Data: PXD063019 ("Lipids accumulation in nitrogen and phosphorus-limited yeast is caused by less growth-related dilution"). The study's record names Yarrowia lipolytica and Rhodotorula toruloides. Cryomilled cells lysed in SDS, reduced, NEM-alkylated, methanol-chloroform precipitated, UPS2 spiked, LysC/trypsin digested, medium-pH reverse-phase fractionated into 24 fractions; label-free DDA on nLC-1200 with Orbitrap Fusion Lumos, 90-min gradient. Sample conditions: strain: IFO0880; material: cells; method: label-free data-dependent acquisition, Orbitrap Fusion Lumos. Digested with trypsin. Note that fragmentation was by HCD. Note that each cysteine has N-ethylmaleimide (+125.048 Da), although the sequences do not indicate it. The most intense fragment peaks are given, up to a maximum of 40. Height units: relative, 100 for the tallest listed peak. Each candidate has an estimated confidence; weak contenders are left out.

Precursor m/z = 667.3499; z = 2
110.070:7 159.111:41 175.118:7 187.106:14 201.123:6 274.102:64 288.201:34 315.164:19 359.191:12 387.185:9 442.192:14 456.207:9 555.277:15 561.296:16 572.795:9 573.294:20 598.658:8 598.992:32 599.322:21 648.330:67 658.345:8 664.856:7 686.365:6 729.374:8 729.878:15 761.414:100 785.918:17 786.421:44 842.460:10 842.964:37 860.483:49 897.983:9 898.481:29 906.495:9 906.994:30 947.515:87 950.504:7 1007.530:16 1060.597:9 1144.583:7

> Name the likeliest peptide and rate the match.
TGDLSVLSSADIR
Confidence in the match: confident
Other possibilities: nothing close

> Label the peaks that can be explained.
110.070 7 unknown
159.111 41 unknown
175.118 7 y1
187.106 14 unknown
201.123 6 int LS
274.102 64 b3
288.201 34 y2
315.164 19 unknown
359.191 12 a4
387.185 9 b4
442.192 14 unknown
456.207 9 b5-H2O
555.277 15 b6-H2O
561.296 16 y5
572.795 9 unknown
573.294 20 b6
598.658 8 unknown
598.992 32 unknown
599.322 21 unknown
648.330 67 y6
658.345 8 precursor-H2O++
664.856 7 unknown
686.365 6 b7
729.374 8 unknown
729.878 15 unknown
761.414 100 y7
785.918 17 unknown
786.421 44 unknown
842.460 10 y8-H2O
842.964 37 unknown
860.483 49 y8
897.983 9 unknown
898.481 29 unknown
906.495 9 unknown
906.994 30 unknown
947.515 87 y9
950.504 7 unknown
1007.530 16 unknown
1060.597 9 y10
1144.583 7 unknown
Probable co-eluting peptide: SVQILEALHGPALHAGAGEK, charge 3, m/z 666.70; its peaks: b2 187.106, b3 315.164, y10 950.504, y11 1007.530, y12 1144.583